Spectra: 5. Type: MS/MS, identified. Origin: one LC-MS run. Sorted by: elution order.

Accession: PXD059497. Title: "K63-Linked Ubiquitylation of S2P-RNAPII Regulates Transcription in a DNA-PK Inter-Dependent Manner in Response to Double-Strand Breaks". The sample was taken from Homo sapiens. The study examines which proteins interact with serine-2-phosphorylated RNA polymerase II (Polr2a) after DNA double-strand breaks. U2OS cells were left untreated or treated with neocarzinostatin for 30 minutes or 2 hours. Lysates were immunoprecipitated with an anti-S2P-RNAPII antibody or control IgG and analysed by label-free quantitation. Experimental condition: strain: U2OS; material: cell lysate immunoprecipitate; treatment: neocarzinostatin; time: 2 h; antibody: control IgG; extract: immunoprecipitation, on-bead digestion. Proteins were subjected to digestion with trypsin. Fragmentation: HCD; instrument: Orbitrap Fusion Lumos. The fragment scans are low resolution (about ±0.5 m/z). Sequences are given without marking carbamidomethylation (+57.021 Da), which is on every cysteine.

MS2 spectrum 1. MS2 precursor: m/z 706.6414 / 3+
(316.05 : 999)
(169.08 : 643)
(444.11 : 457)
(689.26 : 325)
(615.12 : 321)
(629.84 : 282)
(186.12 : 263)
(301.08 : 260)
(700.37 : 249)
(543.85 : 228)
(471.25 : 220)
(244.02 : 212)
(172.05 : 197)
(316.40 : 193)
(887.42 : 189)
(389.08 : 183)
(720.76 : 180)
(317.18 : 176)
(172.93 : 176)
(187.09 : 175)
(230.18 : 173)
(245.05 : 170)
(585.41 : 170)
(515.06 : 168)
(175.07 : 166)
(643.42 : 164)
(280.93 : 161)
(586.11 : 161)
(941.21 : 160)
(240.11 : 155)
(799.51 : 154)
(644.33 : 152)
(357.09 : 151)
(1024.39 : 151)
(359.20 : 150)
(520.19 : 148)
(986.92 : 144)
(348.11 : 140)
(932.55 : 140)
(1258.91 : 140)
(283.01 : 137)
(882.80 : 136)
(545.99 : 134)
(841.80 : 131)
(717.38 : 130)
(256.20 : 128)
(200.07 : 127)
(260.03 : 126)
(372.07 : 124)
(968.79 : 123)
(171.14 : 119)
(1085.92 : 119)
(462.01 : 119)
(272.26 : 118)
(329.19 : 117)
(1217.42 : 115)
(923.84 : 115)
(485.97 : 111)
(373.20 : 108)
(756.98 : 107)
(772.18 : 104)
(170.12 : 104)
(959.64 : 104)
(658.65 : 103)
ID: AGDGSDEEVDGKADGAEAKPAE, probability 99%
Marked peaks:
(316.05 : 999) y3
(169.08 : 643) ?
(444.11 : 457) y4
(689.26 : 325) ?
(615.12 : 321) ?
(629.84 : 282) y13^2
(186.12 : 263) ?
(301.08 : 260) b4
(700.37 : 249) ?
(543.85 : 228) y11^2
(471.25 : 220) ?
(244.02 : 212) b3
(172.05 : 197) ?
(316.40 : 193) ?
(887.42 : 189) y9
(389.08 : 183) ?
(720.76 : 180) ?
(317.18 : 176) ?
(172.93 : 176) ?
(187.09 : 175) ?
(230.18 : 173) ?
(245.05 : 170) ?
(585.41 : 170) ?
(515.06 : 168) y5
(175.07 : 166) ?
(643.42 : 164) ?
(280.93 : 161) ?
(586.11 : 161) ?
(941.21 : 160) ?
(240.11 : 155) ?
(799.51 : 154) ?
(644.33 : 152) ?
(357.09 : 151) ?
(1024.39 : 151) y21^2
(359.20 : 150) ?
(520.19 : 148) ?
(986.92 : 144) ?
(348.11 : 140) ?
(932.55 : 140) ?
(1258.91 : 140) ?
(283.01 : 137) b4-H2O
(882.80 : 136) ?
(545.99 : 134) ?
(841.80 : 131) ?
(717.38 : 130) ?
(256.20 : 128) ?
(200.07 : 127) ?
(260.03 : 126) ?
(372.07 : 124) ?
(968.79 : 123) ?
(171.14 : 119) ?
(1085.92 : 119) ?
(462.01 : 119) ?
(272.26 : 118) ?
(329.19 : 117) ?
(1217.42 : 115) ?
(923.84 : 115) ?
(485.97 : 111) ?
(373.20 : 108) ?
(756.98 : 107) ?
(772.18 : 104) y8
(170.12 : 104) ?
(959.64 : 104) ?
(658.65 : 103) ?

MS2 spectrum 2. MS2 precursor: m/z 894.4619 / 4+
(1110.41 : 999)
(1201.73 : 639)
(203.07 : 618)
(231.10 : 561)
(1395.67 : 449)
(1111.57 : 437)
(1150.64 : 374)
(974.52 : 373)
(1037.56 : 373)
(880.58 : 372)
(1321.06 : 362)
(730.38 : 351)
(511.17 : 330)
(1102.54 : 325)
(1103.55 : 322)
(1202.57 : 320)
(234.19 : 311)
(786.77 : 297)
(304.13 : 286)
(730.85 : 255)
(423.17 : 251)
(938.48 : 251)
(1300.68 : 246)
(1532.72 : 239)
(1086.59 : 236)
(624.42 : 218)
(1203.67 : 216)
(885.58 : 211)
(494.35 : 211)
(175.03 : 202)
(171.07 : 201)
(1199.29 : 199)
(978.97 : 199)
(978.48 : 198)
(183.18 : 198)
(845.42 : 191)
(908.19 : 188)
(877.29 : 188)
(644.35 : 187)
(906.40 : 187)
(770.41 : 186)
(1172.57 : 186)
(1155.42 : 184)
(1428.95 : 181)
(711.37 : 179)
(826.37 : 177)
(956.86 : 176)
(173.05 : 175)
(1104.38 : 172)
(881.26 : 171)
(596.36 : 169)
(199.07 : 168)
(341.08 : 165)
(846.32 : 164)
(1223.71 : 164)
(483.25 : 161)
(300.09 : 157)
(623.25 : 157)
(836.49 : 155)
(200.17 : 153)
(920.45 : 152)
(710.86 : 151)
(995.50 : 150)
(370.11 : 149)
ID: TESSGIETEPTVHHLPLSTEKVVQETVLVEER via the M+1 peak, probability 90%
Marked peaks:
(1110.41 : 999) ?
(1201.73 : 639) y10
(203.07 : 618) a2
(231.10 : 561) b2
(1395.67 : 449) ?
(1111.57 : 437) ?
(1150.64 : 374) ?
(974.52 : 373) y8
(1037.56 : 373) ?
(880.58 : 372) ?
(1321.06 : 362) y23^2
(730.38 : 351) ?
(511.17 : 330) ?
(1102.54 : 325) y9
(1103.55 : 322) ?
(1202.57 : 320) y10 isotope
(234.19 : 311) ?
(786.77 : 297) ?
(304.13 : 286) y2
(730.85 : 255) ?
(423.17 : 251) y7^2
(938.48 : 251) ?
(1300.68 : 246) y11
(1532.72 : 239) ?
(1086.59 : 236) y29^3
(624.42 : 218) ?
(1203.67 : 216) ?
(885.58 : 211) ?
(494.35 : 211) ?
(175.03 : 202) y1
(171.07 : 201) ?
(1199.29 : 199) ?
(978.97 : 199) y17^2
(978.48 : 198) ?
(183.18 : 198) ?
(845.42 : 191) y7
(908.19 : 188) ?
(877.29 : 188) ?
(644.35 : 187) ?
(906.40 : 187) ?
(770.41 : 186) ?
(1172.57 : 186) y20^2
(1155.42 : 184) ?
(1428.95 : 181) ?
(711.37 : 179) ?
(826.37 : 177) ?
(956.86 : 176) ?
(173.05 : 175) ?
(1104.38 : 172) ?
(881.26 : 171) ?
(596.36 : 169) ?
(199.07 : 168) ?
(341.08 : 165) ?
(846.32 : 164) ?
(1223.71 : 164) ?
(483.25 : 161) ?
(300.09 : 157) b3-H2O
(623.25 : 157) ?
(836.49 : 155) ?
(200.17 : 153) ?
(920.45 : 152) ?
(710.86 : 151) ?
(995.50 : 150) ?
(370.11 : 149) ?

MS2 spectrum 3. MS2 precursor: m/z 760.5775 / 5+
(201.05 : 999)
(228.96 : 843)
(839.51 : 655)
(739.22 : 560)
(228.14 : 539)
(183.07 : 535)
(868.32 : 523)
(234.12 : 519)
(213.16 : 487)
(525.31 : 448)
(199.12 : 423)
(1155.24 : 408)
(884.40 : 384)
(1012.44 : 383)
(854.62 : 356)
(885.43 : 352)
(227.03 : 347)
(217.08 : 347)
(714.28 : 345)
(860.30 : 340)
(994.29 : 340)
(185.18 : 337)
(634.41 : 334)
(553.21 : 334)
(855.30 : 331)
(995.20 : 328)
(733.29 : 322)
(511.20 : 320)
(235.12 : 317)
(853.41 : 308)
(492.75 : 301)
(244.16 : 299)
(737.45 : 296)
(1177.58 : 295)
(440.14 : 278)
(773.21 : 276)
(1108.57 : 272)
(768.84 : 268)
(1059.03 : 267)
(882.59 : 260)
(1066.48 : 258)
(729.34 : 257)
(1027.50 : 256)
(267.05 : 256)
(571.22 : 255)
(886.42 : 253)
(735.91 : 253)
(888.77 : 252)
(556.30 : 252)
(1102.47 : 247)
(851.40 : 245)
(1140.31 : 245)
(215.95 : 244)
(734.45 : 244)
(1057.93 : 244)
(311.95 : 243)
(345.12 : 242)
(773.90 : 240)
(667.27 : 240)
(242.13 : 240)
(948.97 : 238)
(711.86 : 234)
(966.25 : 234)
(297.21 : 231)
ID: LDTPDINIVLKQDMATEHPQAEVVKQESSMSESK via the M+1 peak, probability 90%
Marked peaks:
(201.05 : 999) a2
(228.96 : 843) b2
(839.51 : 655) ?
(739.22 : 560) ?
(228.14 : 539) ?
(183.07 : 535) ?
(868.32 : 523) ?
(234.12 : 519) y2
(213.16 : 487) ?
(525.31 : 448) ?
(199.12 : 423) ?
(1155.24 : 408) ?
(884.40 : 384) y8
(1012.44 : 383) y9
(854.62 : 356) ?
(885.43 : 352) ?
(227.03 : 347) ?
(217.08 : 347) ?
(714.28 : 345) ?
(860.30 : 340) ?
(994.29 : 340) ?
(185.18 : 337) ?
(634.41 : 334) y17^3
(553.21 : 334) ?
(855.30 : 331) ?
(995.20 : 328) ?
(733.29 : 322) ?
(511.20 : 320) ?
(235.12 : 317) ?
(853.41 : 308) ?
(492.75 : 301) ?
(244.16 : 299) ?
(737.45 : 296) ?
(1177.58 : 295) ?
(440.14 : 278) ?
(773.21 : 276) ?
(1108.57 : 272) ?
(768.84 : 268) ?
(1059.03 : 267) ?
(882.59 : 260) b8 or y16^2
(1066.48 : 258) b19^2 or y19^2
(729.34 : 257) ?
(1027.50 : 256) ?
(267.05 : 256) ?
(571.22 : 255) ?
(886.42 : 253) ?
(735.91 : 253) ?
(888.77 : 252) ?
(556.30 : 252) ?
(1102.47 : 247) ?
(851.40 : 245) ?
(1140.31 : 245) ?
(215.95 : 244) ?
(734.45 : 244) ?
(1057.93 : 244) ?
(311.95 : 243) ?
(345.12 : 242) y3-H2O
(773.90 : 240) ?
(667.27 : 240) ?
(242.13 : 240) ?
(948.97 : 238) ?
(711.86 : 234) ?
(966.25 : 234) ?
(297.21 : 231) ?

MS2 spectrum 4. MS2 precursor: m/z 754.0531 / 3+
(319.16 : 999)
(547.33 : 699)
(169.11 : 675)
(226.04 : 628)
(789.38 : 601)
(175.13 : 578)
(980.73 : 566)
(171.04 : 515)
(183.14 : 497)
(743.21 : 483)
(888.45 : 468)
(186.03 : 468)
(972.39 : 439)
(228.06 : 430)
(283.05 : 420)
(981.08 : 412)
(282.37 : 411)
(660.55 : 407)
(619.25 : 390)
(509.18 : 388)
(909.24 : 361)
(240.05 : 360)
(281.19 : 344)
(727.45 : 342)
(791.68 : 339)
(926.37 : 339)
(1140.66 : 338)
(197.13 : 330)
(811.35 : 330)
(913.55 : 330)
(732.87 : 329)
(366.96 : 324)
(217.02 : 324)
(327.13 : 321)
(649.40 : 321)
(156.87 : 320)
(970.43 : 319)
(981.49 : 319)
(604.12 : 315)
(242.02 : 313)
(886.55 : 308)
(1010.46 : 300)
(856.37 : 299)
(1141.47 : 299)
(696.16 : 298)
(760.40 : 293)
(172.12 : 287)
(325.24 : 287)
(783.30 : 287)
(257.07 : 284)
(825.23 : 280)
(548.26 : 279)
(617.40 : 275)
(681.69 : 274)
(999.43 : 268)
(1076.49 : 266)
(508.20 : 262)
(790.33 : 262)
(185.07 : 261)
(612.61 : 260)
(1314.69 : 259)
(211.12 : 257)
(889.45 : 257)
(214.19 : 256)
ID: KGLPPSHTQYDFVELLDGSR via the M+1 peak, probability 98%
Marked peaks:
(319.16 : 999) y3
(547.33 : 699) y5
(169.11 : 675) b2-NH3
(226.04 : 628) ?
(789.38 : 601) y7
(175.13 : 578) y1
(980.73 : 566) ?
(171.04 : 515) ?
(183.14 : 497) ?
(743.21 : 483) ?
(888.45 : 468) y8
(186.03 : 468) b2
(972.39 : 439) ?
(228.06 : 430) ?
(283.05 : 420) ?
(981.08 : 412) y17^2
(282.37 : 411) ?
(660.55 : 407) ?
(619.25 : 390) ?
(509.18 : 388) ?
(909.24 : 361) ?
(240.05 : 360) ?
(281.19 : 344) b3-H2O
(727.45 : 342) ?
(791.68 : 339) ?
(926.37 : 339) ?
(1140.66 : 338) ?
(197.13 : 330) ?
(811.35 : 330) ?
(913.55 : 330) b16^2
(732.87 : 329) ?
(366.96 : 324) ?
(217.02 : 324) ?
(327.13 : 321) ?
(649.40 : 321) ?
(156.87 : 320) ?
(970.43 : 319) ?
(981.49 : 319) ?
(604.12 : 315) ?
(242.02 : 313) ?
(886.55 : 308) ?
(1010.46 : 300) ?
(856.37 : 299) ?
(1141.47 : 299) ?
(696.16 : 298) ?
(760.40 : 293) ?
(172.12 : 287) ?
(325.24 : 287) ?
(783.30 : 287) ?
(257.07 : 284) ?
(825.23 : 280) ?
(548.26 : 279) y5 isotope
(617.40 : 275) ?
(681.69 : 274) ?
(999.43 : 268) b18^2
(1076.49 : 266) ?
(508.20 : 262) ?
(790.33 : 262) y7 isotope
(185.07 : 261) ?
(612.61 : 260) b11^2
(1314.69 : 259) ?
(211.12 : 257) ?
(889.45 : 257) y8 isotope
(214.19 : 256) ?

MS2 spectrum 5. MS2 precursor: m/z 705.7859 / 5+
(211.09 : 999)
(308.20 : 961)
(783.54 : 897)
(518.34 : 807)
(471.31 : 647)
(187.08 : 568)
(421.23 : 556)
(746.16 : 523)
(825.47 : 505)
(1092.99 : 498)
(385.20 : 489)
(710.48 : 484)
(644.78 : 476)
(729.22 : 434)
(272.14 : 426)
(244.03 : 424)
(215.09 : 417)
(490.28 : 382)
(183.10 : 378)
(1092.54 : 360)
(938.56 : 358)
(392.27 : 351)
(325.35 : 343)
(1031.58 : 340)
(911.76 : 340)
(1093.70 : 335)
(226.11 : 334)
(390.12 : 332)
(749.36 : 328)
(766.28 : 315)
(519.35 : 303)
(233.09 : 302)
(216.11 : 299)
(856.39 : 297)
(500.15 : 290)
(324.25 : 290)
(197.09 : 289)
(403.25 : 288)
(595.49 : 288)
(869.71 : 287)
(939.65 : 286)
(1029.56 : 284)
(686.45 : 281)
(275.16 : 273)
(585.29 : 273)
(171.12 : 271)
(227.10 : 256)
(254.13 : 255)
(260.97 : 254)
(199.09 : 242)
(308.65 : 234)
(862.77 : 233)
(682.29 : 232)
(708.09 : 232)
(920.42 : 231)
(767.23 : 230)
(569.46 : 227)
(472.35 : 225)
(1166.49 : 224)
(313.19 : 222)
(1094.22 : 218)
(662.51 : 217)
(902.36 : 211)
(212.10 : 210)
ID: TSTLPPLPLPPLLPGDDDMDSPKETLPSKPVKK via the M+1 peak, probability 90%
Marked peaks:
(211.09 : 999) ?
(308.20 : 961) ?
(783.54 : 897) y7
(518.34 : 807) ?
(471.31 : 647) y4
(187.08 : 568) ?
(421.23 : 556) ?
(746.16 : 523) ?
(825.47 : 505) ?
(1092.99 : 498) y20^2
(385.20 : 489) ?
(710.48 : 484) b7
(644.78 : 476) ?
(729.22 : 434) ?
(272.14 : 426) ?
(244.03 : 424) ?
(215.09 : 417) ?
(490.28 : 382) ?
(183.10 : 378) ?
(1092.54 : 360) ?
(938.56 : 358) ?
(392.27 : 351) ?
(325.35 : 343) ?
(1031.58 : 340) ?
(911.76 : 340) ?
(1093.70 : 335) ?
(226.11 : 334) ?
(390.12 : 332) ?
(749.36 : 328) ?
(766.28 : 315) ?
(519.35 : 303) ?
(233.09 : 302) ?
(216.11 : 299) ?
(856.39 : 297) ?
(500.15 : 290) b5
(324.25 : 290) ?
(197.09 : 289) ?
(403.25 : 288) b4
(595.49 : 288) ?
(869.71 : 287) ?
(939.65 : 286) ?
(1029.56 : 284) ?
(686.45 : 281) y6
(275.16 : 273) y2
(585.29 : 273) ?
(171.12 : 271) b2-H2O
(227.10 : 256) ?
(254.13 : 255) ?
(260.97 : 254) ?
(199.09 : 242) ?
(308.65 : 234) ?
(862.77 : 233) ?
(682.29 : 232) ?
(708.09 : 232) ?
(920.42 : 231) b9 or b18^2
(767.23 : 230) ?
(569.46 : 227) ?
(472.35 : 225) y4 isotope
(1166.49 : 224) ?
(313.19 : 222) ?
(1094.22 : 218) ?
(662.51 : 217) ?
(902.36 : 211) ?
(212.10 : 210) ?